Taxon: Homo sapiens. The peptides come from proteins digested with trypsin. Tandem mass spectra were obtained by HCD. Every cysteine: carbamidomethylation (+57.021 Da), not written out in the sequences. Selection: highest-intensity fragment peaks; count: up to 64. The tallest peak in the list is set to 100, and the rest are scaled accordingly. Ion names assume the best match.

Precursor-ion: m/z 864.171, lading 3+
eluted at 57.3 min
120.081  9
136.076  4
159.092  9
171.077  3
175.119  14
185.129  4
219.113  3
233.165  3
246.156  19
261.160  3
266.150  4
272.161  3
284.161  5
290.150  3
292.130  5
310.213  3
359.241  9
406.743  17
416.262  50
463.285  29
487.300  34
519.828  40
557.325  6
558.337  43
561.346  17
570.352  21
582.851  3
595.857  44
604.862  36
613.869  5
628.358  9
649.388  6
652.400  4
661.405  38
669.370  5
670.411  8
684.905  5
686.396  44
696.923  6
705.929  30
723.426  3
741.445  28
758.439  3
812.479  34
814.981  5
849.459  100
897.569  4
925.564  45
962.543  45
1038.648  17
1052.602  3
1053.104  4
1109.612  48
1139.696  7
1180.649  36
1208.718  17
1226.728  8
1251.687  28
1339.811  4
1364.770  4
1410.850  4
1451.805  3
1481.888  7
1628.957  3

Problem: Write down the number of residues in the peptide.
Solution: 24 amino acid residues.

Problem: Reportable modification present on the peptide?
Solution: None to report.

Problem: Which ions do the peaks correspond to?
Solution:
y1 175.119
y2 246.156
y3 359.241
y4 416.262
y5 487.300
y6 558.337
y7 686.396
y8 849.459
y9 962.543
y10 1109.612
y11 1180.649
y12 1251.687
y13 1364.770
y14 1451.805
b4 557.325
b5 628.358
b6 741.445
b7 812.479
b7 2+ 406.743
b8 925.564
b8 2+ 463.285
b9 1038.648
b9 2+ 519.828
b10 1139.696
b10 2+ 570.352
b11 1226.728
b11 2+ 613.869
b12 1339.811
b12 2+ 670.411
b13 1410.850
b13 2+ 705.929
b14 1481.888
b15 1628.957
b15 2+ 814.981
b19 2+ 1052.602
y7-NH3 669.370
b6-H2O 723.426
b10-H2O 2+ 561.346
b11-H2O 1208.718
b11-H2O 2+ 604.862
b12-H2O 2+ 661.405
b13-H2O 2+ 696.923
a8 897.569
int(AL) 185.129
int(AF) 219.113
int(FL-CO) 233.165
int(FL) 261.160
int(SLA) 272.161
int(AAF) 290.150
int(YQ) 292.130
imm F 120.081
imm Y 136.076
imm W 159.092
b19 2+ M+1 1053.104

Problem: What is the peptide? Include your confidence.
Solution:
1. RTLWALALLTSLAAFLYQAAGLAR (99%)

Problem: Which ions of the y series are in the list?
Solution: y1, y2, y3, y4, y5, y6, y7, y8, y9, y10, y11, y12, y13 and y14.

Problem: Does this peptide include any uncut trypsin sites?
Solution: The sequence shows 1: after R1.